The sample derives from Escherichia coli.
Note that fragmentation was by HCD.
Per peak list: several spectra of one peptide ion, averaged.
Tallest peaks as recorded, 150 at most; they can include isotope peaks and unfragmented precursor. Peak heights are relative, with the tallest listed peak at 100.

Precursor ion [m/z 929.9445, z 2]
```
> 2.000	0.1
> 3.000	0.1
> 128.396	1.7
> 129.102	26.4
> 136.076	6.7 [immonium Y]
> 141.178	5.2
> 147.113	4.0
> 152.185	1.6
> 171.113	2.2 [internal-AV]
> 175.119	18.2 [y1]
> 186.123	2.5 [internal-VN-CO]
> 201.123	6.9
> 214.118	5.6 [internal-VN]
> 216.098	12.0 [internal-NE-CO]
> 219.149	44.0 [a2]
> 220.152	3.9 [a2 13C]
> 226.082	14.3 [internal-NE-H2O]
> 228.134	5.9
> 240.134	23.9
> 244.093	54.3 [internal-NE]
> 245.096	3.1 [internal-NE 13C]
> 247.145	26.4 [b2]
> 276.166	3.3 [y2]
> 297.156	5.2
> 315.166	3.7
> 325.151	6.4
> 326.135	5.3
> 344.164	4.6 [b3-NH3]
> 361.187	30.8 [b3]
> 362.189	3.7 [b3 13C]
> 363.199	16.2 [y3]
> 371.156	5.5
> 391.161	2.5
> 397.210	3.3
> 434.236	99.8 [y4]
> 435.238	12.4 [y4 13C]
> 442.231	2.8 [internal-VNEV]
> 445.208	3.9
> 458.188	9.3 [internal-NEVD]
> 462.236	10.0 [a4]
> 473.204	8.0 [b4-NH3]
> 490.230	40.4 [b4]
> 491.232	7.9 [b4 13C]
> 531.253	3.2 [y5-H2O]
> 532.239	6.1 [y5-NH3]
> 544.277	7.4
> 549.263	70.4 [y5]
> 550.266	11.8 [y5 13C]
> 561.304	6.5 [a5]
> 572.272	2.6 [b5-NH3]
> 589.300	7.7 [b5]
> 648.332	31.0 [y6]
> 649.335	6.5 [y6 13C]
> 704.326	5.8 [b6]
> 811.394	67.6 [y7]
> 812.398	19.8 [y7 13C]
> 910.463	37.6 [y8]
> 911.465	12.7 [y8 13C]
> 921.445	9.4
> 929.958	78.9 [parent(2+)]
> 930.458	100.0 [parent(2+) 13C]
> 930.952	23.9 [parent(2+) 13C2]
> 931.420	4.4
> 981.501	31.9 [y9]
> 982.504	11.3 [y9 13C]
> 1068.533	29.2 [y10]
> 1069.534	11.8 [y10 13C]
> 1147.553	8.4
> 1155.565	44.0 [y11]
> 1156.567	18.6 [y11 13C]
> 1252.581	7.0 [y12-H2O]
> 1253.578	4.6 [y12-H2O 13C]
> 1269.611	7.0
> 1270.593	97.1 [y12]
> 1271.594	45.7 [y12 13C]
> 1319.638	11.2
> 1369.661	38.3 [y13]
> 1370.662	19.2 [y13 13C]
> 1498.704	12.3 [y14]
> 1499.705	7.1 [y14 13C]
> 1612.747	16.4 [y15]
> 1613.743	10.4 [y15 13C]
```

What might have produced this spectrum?
FVNEVDSSAVYVN(+0.98)ASTR
Confidence: 99%